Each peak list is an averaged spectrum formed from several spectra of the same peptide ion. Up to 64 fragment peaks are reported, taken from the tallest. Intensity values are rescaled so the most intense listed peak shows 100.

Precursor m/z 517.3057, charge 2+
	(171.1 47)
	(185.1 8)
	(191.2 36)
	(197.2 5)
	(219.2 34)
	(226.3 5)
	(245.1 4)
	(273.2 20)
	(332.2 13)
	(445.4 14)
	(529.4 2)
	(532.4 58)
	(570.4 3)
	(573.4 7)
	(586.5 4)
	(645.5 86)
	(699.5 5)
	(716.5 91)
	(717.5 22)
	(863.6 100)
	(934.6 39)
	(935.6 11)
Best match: VAFALSQGLK - 0.99
Modified residues: none
Molecular formula: C48H80N12O13
Calculated mass: 1032.5968 Da
Matched intensity: 76%
Backbone bonds with an ion: 7 of 9
Order taken from the database: G8-K10
What each peak is:
	(171.1 47) <b2>
	(185.1 8) <none>
	(191.2 36) <none>
	(197.2 5) <none>
	(219.2 34) <none>
	(226.3 5) <none>
	(245.1 4) <none>
	(273.2 20) <none>
	(332.2 13) <none>
	(445.4 14) <y4>
	(529.4 2) <none>
	(532.4 58) <y5>
	(570.4 3) <none>
	(573.4 7) <none>
	(586.5 4) <none>
	(645.5 86) <y6>
	(699.5 5) <none>
	(716.5 91) <y7>
	(717.5 22) <b7>
	(863.6 100) <y8>
	(934.6 39) <y9>
	(935.6 11) <y9 isotope>

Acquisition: The origin of the sample is Zea mays. The fragments were produced by HCD. Low-resolution MS/MS; allow 0.5 m/z on fragment masses.